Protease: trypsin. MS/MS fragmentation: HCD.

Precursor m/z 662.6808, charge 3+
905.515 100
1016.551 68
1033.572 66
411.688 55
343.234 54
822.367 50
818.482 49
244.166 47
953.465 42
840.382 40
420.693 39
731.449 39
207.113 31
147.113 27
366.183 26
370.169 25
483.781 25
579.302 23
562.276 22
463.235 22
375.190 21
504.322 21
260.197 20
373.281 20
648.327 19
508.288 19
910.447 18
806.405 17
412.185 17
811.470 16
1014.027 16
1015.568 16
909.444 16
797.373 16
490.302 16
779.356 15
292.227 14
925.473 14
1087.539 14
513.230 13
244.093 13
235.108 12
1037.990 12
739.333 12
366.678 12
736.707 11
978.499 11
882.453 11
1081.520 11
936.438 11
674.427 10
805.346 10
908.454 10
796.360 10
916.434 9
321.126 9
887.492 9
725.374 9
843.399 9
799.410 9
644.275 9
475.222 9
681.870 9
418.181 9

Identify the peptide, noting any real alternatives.
[Carbamyl]-HREIC[Carbamidomethyl]TIQSSGGIMLLK (0.99)

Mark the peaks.
y1: 147.11
y2: 260.20
b5^2+: 370.17
y3: 373.28
b6-18^2+: 411.69
b6^2+: 420.69
y4: 504.32
y10-18^2+: 508.29
b4-17: 562.28
b4: 579.30
y6: 674.43
y7: 731.45
b5: 739.33
y8: 818.48
b6-18: 822.37
b6: 840.38
y9: 905.52
a7: 925.47
b7-17: 936.44
b7: 953.47
y10-18: 1015.57
y10-17: 1016.55
y10: 1033.57
b8: 1081.52